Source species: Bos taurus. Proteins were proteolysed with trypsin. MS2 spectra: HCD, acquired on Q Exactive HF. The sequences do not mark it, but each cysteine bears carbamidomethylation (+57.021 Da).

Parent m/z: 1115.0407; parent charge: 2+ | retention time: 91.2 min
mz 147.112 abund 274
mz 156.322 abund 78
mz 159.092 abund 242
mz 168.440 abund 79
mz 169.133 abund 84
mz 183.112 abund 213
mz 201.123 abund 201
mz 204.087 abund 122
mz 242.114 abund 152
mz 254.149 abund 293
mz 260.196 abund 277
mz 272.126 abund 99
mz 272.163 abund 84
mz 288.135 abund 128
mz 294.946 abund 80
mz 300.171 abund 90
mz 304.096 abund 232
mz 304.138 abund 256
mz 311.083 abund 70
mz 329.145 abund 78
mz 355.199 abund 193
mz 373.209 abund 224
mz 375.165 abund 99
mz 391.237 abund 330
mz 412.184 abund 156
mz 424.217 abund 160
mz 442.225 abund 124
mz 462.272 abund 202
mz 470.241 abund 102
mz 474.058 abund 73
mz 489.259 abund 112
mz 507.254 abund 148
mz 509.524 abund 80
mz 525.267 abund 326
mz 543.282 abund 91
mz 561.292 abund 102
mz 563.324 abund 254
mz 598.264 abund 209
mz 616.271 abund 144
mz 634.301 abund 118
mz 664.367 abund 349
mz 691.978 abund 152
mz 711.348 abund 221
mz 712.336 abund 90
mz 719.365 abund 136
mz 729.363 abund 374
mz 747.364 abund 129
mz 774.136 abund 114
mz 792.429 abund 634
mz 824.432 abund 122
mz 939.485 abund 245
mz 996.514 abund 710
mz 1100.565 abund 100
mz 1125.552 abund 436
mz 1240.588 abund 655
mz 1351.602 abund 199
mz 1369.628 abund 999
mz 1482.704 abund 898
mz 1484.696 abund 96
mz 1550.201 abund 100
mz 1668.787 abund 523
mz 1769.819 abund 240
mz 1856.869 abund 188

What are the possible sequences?
LSATSTWLEDEGFGATTAMLK
Confidence in the match: 99%

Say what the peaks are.
y13 = 1369.628 | y14 = 1482.704 | y10 = 996.514 | y12 = 1240.588 | y8 = 792.429 | y15 = 1668.787 | y11 = 1125.552 | b7-H2O = 729.363 | y6 = 664.367 | y3 = 391.237 | b3-H2O = 254.149 | y2 = 260.196 | y1 = 147.112 | y5 = 563.324 | y9 = 939.485 | imm W = 159.092 | y16 = 1769.819 | b4 = 373.209 | b2-H2O = 183.112 | y4 = 462.272 | b2 = 201.123 | y13-H2O = 1351.602 | b4-H2O = 355.199 | y17 = 1856.869 | b7 = 747.364 | internal-TW = 288.135 | b5-H2O = 442.225 | b6 = 561.292 | internal-STW = 375.165 | b6-H2O = 543.282 | internal-WL = 300.171 | b3 = 272.163

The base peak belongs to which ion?
At m/z 1369.628 the ion is y13, which denotes the last 13 residues (EDEGFGATTAMLK), charge 1+.

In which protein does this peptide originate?
Hypoxia up-regulated protein 1 (HYOU1, A0A3Q1MJM1), residues 822 to 842.

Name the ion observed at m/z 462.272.
It is y4 at m/z 462.272: the last 4 residues (AMLK), charge 1+.